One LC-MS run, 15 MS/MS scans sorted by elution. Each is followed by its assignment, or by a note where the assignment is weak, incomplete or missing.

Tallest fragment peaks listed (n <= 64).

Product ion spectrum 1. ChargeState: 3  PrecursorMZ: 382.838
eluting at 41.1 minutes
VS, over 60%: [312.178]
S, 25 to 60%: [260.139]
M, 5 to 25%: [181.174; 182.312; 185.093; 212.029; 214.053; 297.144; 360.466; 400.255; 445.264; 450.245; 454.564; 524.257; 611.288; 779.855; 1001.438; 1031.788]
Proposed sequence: TWTM[Oxidation]SPDHR
Estimated probability: 90%
Modified residues: oxidation on M4 | Calculated monoisotopic mass: 1145.4924 Da | Bonds covered: 3 of 8
Matched peaks: internal SP 185.093 | a2 260.139 | y5-H2O++ 297.144 | y2 312.178 | y4 524.257 | y5 611.288

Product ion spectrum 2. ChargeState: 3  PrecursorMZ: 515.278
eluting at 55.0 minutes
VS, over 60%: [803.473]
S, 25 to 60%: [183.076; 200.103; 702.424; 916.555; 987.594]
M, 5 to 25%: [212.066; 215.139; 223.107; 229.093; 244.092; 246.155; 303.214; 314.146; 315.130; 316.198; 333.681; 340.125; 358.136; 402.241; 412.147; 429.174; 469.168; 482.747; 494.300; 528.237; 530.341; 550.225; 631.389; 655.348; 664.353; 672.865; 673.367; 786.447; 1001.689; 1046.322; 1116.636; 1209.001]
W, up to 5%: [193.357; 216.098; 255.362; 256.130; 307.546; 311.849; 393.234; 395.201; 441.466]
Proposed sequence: AQNNEAITATNLKR
Estimated probability: 99%
Modified residues: none | Calculated monoisotopic mass: 1542.8114 Da | Bonds covered: 10 of 13
Matched peaks: b2-NH3 183.076 | b2 200.103 | internal IT 215.139 | internal TN 216.098 | internal NN 229.093 | internal NE 244.092 | y2 303.214 | b3 314.146 | internal NEA 315.130 | y5++ 316.198 | internal NNE-H2O 340.125 | internal NNE 358.136 | y7-H2O++ 393.234 | y7++ 402.241 | internal NNEA 429.174 | y9++ 494.300 | y4 530.341 | y5 631.389 | y12-NH3++ 664.353 | y12++ 672.865 | y12++ isotope 673.367 | y6 702.424 | y7-NH3 786.447 | y7 803.473 | y8 916.555 | y9 987.594 | y10 1116.636

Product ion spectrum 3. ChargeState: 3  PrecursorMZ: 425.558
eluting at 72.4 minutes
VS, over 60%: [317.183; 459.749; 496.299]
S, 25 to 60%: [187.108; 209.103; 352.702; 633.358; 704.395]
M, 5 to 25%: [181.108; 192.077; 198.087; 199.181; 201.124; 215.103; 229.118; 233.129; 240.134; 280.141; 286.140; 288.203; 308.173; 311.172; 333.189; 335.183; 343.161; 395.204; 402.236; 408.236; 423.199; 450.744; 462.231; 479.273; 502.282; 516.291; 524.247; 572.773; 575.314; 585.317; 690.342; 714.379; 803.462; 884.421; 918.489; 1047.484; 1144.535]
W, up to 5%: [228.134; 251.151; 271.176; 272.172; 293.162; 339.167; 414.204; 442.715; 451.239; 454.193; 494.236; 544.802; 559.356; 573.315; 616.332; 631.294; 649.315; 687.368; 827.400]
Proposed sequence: EGGLDVAHAHLR
Estimated probability: 99%
Modified residues: none | Calculated monoisotopic mass: 1273.6527 Da | Bonds covered: 9 of 11
Matched peaks: internal AH-CO 181.108 | internal DV-CO 187.108 | internal LD-CO 201.124 | internal AH 209.103 | internal DV 215.103 | internal GGL 228.134 | internal LD 229.118 | internal HL 251.151 | y2-NH3 271.176 | internal AHA 280.141 | internal GLD 286.140 | y2 288.203 | internal VAH 308.173 | y5++ 317.183 | b4-H2O 339.167 | internal GGLD 343.161 | y6++ 352.702 | y7++ 402.236 | y3-NH3 408.236 | internal DVAH 423.199 | y8-H2O++ 450.744 | y8-NH3++ 451.239 | b5-H2O 454.193 | y8++ 459.749 | y4-NH3 479.273 | b10++ 494.236 | y4 496.299 | y9++ 516.291 | y10++ 544.802 | y11++ 573.315 | y5-NH3 616.332 | y5 633.358 | y6-NH3 687.368 | y6 704.395 | y7 803.462 | y8 918.489
Likely co-fragmented peptide: LIAEKPYGHDLESAR [z=4] - y3 333.189 | y4 462.231 | y5 575.314 | y6 690.342 | y7 827.400 | y8 884.421 | y9 1047.484 | y10 1144.535

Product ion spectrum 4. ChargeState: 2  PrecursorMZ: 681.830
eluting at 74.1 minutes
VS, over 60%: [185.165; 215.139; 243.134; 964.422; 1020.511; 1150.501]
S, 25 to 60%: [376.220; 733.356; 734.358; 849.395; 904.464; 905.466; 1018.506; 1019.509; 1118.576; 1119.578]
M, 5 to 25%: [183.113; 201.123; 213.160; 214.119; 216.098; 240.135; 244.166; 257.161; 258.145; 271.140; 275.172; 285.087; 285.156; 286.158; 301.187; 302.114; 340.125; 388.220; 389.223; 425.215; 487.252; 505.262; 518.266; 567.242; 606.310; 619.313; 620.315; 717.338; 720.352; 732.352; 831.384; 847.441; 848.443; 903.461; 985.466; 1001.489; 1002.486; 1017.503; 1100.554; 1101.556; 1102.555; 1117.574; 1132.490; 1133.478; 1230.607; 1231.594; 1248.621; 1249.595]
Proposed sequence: LVWDENTETQK
Estimated probability: 99%
Modified residues: none | Calculated monoisotopic mass: 1361.6463 Da | Bonds covered: 8 of 10
Matched peaks: a2 185.165 | b2 213.160 | y2-H2O 257.161 | y2-NH3 258.145 | y2 275.172 | y3 376.220 | y4-H2O 487.252 | y4 505.262 | y9-NH3++ 567.242 | y5 606.310 | y6 720.352 | y7-H2O 831.384 | y7 849.395 | y8 964.422 | y9-H2O 1132.490 | y9-NH3 1133.478 | y9 1150.501

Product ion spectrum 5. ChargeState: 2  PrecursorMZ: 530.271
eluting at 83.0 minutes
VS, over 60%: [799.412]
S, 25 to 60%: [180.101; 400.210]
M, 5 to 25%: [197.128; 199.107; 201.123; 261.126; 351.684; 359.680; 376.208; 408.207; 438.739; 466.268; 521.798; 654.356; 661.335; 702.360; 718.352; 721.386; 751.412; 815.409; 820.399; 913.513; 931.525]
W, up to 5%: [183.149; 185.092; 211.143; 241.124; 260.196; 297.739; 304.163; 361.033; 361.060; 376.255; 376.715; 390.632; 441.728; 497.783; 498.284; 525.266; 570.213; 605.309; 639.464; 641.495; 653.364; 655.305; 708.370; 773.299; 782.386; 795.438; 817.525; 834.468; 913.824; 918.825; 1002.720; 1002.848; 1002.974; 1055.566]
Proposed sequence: IM[Oxidation]PPVEAMR
Estimated probability: 90%
Modified residues: oxidation on M2 | Calculated monoisotopic mass: 1058.5253 Da | Bonds covered: 3 of 8
Matched peaks: b2-CH4SO 197.128 | b2 261.126 | y6++ 351.684 | y7++ 400.210 | y5 605.309 | y6 702.360 | y7-NH3 782.386 | y7 799.412
Likely co-fragmented peptide: KPLNEAFLK [z=2] - y2 260.196 | b6 653.364 | y6 721.386 | y7 834.468 | b8 913.513 | y8 931.525

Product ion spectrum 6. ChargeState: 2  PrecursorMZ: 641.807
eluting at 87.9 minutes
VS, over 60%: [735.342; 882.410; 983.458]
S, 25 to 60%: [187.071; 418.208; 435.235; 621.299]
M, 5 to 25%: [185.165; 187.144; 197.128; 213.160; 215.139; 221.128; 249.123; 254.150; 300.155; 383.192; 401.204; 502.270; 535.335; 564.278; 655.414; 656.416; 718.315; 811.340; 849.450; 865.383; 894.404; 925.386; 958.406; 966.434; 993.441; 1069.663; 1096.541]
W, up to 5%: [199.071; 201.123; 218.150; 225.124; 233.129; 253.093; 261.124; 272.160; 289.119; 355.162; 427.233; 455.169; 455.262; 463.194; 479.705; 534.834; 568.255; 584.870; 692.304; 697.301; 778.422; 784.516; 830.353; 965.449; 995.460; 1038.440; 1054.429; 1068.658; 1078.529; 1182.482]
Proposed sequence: GELTFNGEPYR
Estimated probability: 99%
Modified residues: none | Calculated monoisotopic mass: 1281.5990 Da | Bonds covered: 7 of 10
Matched peaks: b2 187.071 | internal LT-CO 187.144 | internal LT-H2O 197.128 | internal LT 215.139 | internal TF-CO 221.128 | internal PY-CO 233.129 | internal TF 249.123 | internal PY 261.124 | a3 272.160 | b3 300.155 | b4-H2O 383.192 | b4 401.204 | y3-NH3 418.208 | y3 435.235 | y4 564.278 | y5 621.299 | y6-NH3 718.315 | y6 735.342 | y7-NH3 865.383 | y7 882.410 | y8-H2O 965.449 | y8-NH3 966.434 | y8 983.458 | y9-H2O 1078.529 | y9 1096.541

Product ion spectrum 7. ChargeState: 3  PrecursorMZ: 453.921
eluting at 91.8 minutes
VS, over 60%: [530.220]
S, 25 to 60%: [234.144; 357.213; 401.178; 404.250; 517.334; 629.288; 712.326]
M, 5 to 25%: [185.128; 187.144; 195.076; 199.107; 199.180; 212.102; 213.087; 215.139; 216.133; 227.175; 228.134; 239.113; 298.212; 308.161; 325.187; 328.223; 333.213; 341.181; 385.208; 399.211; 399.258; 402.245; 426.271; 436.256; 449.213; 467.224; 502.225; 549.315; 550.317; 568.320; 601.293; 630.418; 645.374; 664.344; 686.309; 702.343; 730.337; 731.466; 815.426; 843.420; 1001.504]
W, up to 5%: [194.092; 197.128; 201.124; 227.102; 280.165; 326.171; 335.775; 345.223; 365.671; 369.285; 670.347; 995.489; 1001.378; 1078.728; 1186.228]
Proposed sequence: REDEVTLIAVSK
Estimated probability: 99%
Modified residues: none | Calculated monoisotopic mass: 1358.7405 Da | Bonds covered: 8 of 11
Matched peaks: internal IA 185.128 | internal TL-CO 187.144 | internal TL-H2O 197.128 | internal LI-CO 199.180 | internal VT 201.124 | internal TL 215.139 | y2-H2O 216.133 | internal LI 227.175 | y2 234.144 | internal LIA 298.212 | internal TLI 328.223 | y3 333.213 | b6++ 365.671 | internal TLIA 399.258 | b3 401.178 | y4 404.250 | a4 502.225 | y5 517.334 | b4 530.220 | a5 601.293 | b5 629.288 | y6 630.418 | a6 702.343 | b6-H2O 712.326 | b6 730.337 | y7 731.466 | a7 815.426 | b7 843.420
Likely co-fragmented peptide: HTVEPEDFGLGR [z=3] - b2 239.113 | y3 345.223 | y4 402.245 | b4 467.224 | y5 549.315 | y6 664.344

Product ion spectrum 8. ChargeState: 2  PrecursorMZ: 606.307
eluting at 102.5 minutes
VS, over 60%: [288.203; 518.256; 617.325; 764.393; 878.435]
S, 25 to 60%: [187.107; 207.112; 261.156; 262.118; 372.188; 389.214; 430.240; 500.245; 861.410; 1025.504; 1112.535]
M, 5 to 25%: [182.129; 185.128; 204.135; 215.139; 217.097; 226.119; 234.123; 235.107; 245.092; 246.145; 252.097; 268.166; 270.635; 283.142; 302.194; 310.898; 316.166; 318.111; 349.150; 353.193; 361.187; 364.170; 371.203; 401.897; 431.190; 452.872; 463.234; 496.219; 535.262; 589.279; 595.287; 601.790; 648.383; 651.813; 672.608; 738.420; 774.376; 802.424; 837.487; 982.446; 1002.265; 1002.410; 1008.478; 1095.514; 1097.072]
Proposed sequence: VSFNFVEQGGK
Estimated probability: 99%
Modified residues: none | Calculated monoisotopic mass: 1210.5982 Da | Bonds covered: 9 of 10
Matched peaks: b2 187.107 | y2 204.135 | internal SF-CO 207.112 | internal SF-H2O 217.097 | internal FN-CO 234.123 | internal SF 235.107 | y3 261.156 | internal FN 262.118 | b3-H2O 316.166 | internal SFN 349.150 | internal NFV 361.187 | y4-H2O 371.203 | y4-NH3 372.188 | y4 389.214 | b4-NH3 431.190 | internal SFNF 496.219 | y5-H2O 500.245 | y5 518.256 | b5 595.287 | y6 617.325 | y7 764.393 | y8-NH3 861.410 | y8 878.435 | b9 1008.478 | y9 1025.504 | y10-NH3 1095.514 | y10 1112.535

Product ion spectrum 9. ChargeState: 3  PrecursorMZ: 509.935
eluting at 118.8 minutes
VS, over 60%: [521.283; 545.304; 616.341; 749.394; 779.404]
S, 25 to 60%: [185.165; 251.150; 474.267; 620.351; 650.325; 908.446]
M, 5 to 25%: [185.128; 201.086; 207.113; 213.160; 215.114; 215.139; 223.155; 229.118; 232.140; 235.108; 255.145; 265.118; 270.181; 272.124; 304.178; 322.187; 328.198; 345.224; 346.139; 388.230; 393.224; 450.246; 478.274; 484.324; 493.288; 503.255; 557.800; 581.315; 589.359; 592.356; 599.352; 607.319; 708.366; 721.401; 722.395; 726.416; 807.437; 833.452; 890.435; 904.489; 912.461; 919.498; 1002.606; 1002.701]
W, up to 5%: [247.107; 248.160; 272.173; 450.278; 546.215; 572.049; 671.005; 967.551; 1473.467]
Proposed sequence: HLAAGAVEYAAELGR
Estimated probability: 99%
Modified residues: none | Calculated monoisotopic mass: 1526.7841 Da | Bonds covered: 12 of 14
Matched peaks: internal LA 185.128 | internal AE 201.086 | internal YA-CO 207.113 | y2-NH3 215.114 | a2 223.155 | internal VE 229.118 | y2 232.140 | internal YA 235.108 | b2 251.150 | internal AAE 272.124 | b3-H2O 304.178 | b3 322.187 | y3-NH3 328.198 | y3 345.224 | b4 393.224 | b5 450.246 | y4 474.267 | a6 493.288 | b6 521.283 | y5 545.304 | a7 592.356 | y6 616.341 | b7 620.351 | a8 721.401 | b8 749.394 | y7 779.404 | y8-H2O 890.435 | y8 908.446 | b9 912.461

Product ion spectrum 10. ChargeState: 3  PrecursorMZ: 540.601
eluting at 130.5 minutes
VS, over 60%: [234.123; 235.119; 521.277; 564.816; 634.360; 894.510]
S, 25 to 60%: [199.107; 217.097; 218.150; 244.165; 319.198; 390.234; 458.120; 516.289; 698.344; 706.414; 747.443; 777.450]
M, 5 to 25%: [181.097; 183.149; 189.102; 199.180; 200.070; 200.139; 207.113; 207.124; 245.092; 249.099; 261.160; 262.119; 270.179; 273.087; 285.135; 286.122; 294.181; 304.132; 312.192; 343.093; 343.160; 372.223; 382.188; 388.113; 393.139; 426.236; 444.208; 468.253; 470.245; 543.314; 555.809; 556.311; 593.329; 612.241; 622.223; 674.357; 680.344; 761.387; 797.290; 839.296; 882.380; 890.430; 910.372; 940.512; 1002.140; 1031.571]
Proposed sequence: NFDDPHFIIMATAK
Estimated probability: 99%
Modified residues: none | Calculated monoisotopic mass: 1618.7814 Da | Bonds covered: 10 of 13
Matched peaks: y2-H2O 200.139 | internal PH-CO 207.124 | y2 218.150 | a2 234.123 | internal PH 235.119 | b2-NH3 245.092 | internal FI 261.160 | b2 262.119 | internal HF 285.135 | internal MAT-H2O 286.122 | internal MAT 304.132 | y3 319.198 | y4-H2O 372.223 | internal PHF 382.188 | y4 390.234 | y9++ 516.289 | y5 521.277 | y10-H2O++ 555.809 | y10-H2O++ isotope 556.311 | y10++ 564.816 | y6 634.360 | y7 747.443 | y8 894.510 | y9 1031.571
Likely co-fragmented peptide: VKLPFM[Oxidation]ESMGLEPK [z=3] - y2 244.165 | y5 543.314 | y6 674.357 | y7 761.387 | y8 890.430

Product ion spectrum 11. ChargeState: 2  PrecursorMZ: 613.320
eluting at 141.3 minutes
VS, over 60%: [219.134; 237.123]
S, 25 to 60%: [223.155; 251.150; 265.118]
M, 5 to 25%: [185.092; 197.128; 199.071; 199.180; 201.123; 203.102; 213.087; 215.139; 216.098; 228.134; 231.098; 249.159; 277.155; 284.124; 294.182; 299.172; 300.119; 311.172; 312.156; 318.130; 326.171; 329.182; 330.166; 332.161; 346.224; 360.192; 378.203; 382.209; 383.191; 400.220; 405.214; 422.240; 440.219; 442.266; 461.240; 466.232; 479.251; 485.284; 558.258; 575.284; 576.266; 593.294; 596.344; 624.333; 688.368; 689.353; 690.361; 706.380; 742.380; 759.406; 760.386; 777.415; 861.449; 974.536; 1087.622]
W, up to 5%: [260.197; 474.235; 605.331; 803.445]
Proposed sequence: TYLTNLATESL
Estimated probability: 99%
Modified residues: none | Calculated monoisotopic mass: 1224.6238 Da | Bonds covered: 7 of 10
Matched peaks: internal LT-H2O 197.128 | y2-H2O 201.123 | internal TE-CO 203.102 | internal TE-H2O 213.087 | internal LT 215.139 | internal TN 216.098 | y2 219.134 | internal NL 228.134 | internal TE 231.098 | a2 237.123 | internal YL-CO 249.159 | b2 265.118 | internal YL 277.155 | internal NLA 299.172 | internal TES-H2O 300.119 | internal LTN-H2O 311.172 | internal TES 318.130 | internal LTN 329.182 | y3-H2O 330.166 | b3-H2O 360.192 | b3 378.203 | internal TNLA 400.220 | internal LTNL 442.266 | b4-H2O 461.240 | b4 479.251 | b5-H2O 575.284 | b5-NH3 576.266 | b5 593.294 | b6-H2O 688.368 | b6-NH3 689.353 | b6 706.380 | b7-H2O 759.406 | b7-NH3 760.386 | b7 777.415

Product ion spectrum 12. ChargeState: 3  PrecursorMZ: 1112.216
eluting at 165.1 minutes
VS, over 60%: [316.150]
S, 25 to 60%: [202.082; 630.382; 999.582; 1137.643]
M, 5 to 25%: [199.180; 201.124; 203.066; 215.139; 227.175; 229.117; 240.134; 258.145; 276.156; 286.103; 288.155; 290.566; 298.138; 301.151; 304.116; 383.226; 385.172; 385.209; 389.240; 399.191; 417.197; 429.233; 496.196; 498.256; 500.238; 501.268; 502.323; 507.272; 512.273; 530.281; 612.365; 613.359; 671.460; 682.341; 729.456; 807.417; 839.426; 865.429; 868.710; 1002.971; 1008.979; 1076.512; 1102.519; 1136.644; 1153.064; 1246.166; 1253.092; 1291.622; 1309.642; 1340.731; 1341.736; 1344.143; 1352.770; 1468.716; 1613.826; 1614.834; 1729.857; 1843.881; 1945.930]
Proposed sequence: SDLLTTSLSNVSTATDDGSEGFHGNVVQLLEK
Estimated probability: 90%
Modified residues: none | Calculated monoisotopic mass: 3333.6212 Da | Bonds covered: 15 of 31
Matched peaks: internal LL-CO 199.180 | internal SL 201.124 | internal SN 202.082 | b2 203.066 | internal LT 215.139 | internal LL 227.175 | internal DL 229.117 | y2-H2O 258.145 | y2 276.156 | a3 288.155 | b3-H2O 298.138 | internal SNV 301.151 | b3 316.150 | y3 389.240 | b4 429.233 | y4 502.323 | b5-H2O 512.273 | b5 530.281 | y5-H2O 612.365 | y5-NH3 613.359 | y5 630.382 | y6 729.456 | y15++ 807.417 | y9 999.582 | y21++ 1102.519 | y10 1136.644 | y12 1340.731 | y12 isotope 1341.736 | y15 1613.826 | y15 isotope 1614.834 | y17 1843.881

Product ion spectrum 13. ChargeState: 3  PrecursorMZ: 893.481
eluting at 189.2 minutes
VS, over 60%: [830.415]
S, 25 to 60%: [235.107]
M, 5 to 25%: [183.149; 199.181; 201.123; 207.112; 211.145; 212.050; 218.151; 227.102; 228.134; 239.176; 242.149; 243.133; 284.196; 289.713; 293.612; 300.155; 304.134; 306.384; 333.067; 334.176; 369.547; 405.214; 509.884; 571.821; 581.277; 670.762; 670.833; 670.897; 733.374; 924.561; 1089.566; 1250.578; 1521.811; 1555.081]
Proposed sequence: YAVALLEVAVEGNFLEKVTEDLQK
Estimated probability: 60%
Matched peaks: a2 207.112 | b2 235.107 | internal AVA 242.149 | internal VAL 284.196 | internal EVA 300.155 | b3 334.176 | b4 405.214 | y6 733.374

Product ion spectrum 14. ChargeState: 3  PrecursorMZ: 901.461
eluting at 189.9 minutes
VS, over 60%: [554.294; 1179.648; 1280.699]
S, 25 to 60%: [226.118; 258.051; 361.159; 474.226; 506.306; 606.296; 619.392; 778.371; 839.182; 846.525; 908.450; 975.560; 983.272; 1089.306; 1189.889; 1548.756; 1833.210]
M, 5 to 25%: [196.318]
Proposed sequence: IGYVSQM[Oxidation]ISADGALTGFENLLLFAR
Estimated probability: 90%
Modified residues: oxidation on M7 | Calculated monoisotopic mass: 2701.3785 Da | Bonds covered: 7 of 24
Matched peaks: y4 506.306 | y5 619.392 | y7 846.525 | b8 908.450 | y8 975.560 | y10 1179.648 | y11 1280.699

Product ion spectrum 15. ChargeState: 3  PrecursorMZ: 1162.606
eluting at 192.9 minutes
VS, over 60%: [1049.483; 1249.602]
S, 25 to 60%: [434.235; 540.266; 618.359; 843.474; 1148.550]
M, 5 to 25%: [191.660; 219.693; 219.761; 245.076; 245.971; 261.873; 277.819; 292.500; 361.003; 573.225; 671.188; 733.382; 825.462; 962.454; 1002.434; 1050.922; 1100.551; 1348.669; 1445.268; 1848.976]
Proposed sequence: IQGIGAGFVPDVLDVSLLDEVVTVSNDDAISTAR
Estimated probability: 90%
Modified residues: none | Calculated monoisotopic mass: 3484.7937 Da | Bonds covered: 9 of 33
Matched peaks: internal DE 245.076 | y4 434.235 | internal PDVLD 540.266 | y6 618.359 | y7 733.382 | b9-H2O 825.462 | b9 843.474 | y9 962.454 | y10 1049.483 | y11 1148.550 | y12 1249.602 | y13 1348.669

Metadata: organism=Chlorobaculum tepidum TLS. Experimental condition: material: whole cell lysate; time: 20 hours post incubation. Enzyme: trypsin. Peptide fragmentation: HCD.